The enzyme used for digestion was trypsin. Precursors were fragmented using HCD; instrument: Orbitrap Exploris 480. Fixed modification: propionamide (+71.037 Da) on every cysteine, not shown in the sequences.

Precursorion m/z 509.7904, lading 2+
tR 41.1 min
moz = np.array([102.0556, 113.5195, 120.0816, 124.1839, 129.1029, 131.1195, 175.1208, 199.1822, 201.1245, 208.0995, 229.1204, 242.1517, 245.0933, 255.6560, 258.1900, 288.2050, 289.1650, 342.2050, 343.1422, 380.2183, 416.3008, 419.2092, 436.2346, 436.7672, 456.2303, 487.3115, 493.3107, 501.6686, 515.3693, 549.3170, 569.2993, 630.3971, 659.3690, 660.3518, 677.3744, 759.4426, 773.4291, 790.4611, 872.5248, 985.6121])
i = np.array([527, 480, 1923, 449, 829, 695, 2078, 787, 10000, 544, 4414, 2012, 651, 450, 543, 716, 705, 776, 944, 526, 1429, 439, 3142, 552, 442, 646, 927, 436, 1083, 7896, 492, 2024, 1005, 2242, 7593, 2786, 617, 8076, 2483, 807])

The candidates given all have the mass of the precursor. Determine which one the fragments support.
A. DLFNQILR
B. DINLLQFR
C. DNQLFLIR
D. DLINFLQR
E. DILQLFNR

Choice E (DILQLFNR).

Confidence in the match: confident, 99%
Fragment ions: 120.0816 (Imm-F), 175.1208 (y1), 201.1245 (a2), 229.1204 (b2), 242.1517 (internal LQ), 289.1650 (y2), 342.2050 (b3), 419.2092 (y3-NH3), 436.2346 (y3), 549.3170 (y4), 660.3518 (y5-NH3), 677.3744 (y5), 773.4291 (y6-NH3), 790.4611 (y6)